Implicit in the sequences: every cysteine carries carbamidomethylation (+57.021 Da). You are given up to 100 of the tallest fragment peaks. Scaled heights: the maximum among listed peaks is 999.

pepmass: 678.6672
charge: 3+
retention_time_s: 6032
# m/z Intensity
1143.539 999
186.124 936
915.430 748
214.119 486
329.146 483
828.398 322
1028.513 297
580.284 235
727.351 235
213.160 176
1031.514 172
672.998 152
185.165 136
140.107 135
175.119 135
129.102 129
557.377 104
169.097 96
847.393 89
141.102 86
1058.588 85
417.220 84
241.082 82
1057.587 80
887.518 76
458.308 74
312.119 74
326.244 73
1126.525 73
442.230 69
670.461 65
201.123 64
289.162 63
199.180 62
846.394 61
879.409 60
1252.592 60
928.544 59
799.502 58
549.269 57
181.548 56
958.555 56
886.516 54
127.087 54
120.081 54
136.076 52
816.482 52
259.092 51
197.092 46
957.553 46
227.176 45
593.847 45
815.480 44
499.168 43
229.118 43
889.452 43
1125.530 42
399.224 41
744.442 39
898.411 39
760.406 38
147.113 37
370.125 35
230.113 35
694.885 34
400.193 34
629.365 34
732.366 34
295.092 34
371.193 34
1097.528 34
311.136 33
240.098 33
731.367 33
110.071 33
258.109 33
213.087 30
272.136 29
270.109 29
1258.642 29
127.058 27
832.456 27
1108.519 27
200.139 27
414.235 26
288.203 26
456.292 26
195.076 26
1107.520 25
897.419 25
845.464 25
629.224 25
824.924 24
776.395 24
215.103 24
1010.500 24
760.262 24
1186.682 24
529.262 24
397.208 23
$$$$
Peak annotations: y1 = 175.119; y3 = 458.308; y4 = 557.377; y5 = 670.461; y6 = 799.502; y7 = 928.544; y8 = 1057.587; b2 = 258.109; b2-H2O = 240.098; b2-NH3 = 241.082; b3-NH3 = 370.125; b4-NH3 = 499.168; b5-H2O = 629.224; b6-H2O = 760.262; a2 = 230.113; p-NH3 3+ = 672.998; y8 iso1 = 1058.588
Ranked matches:
1. QEEEMMAKEEELVK(+56.03)VR | 40%

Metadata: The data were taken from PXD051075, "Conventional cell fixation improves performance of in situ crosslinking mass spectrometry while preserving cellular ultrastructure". Organisms in this study: Escherichia coli and Homo sapiens. Recorded for this sample: strain: A549; material: cells; treatment: 4% formaldehyde fixation; dose: 1 mM labeling reagent; time: 30 min labeling; medium: Ham's F-12K with 10% FBS. The protease here was trypsin. Instrument and fragmentation method: Orbitrap Eclipse, HCD.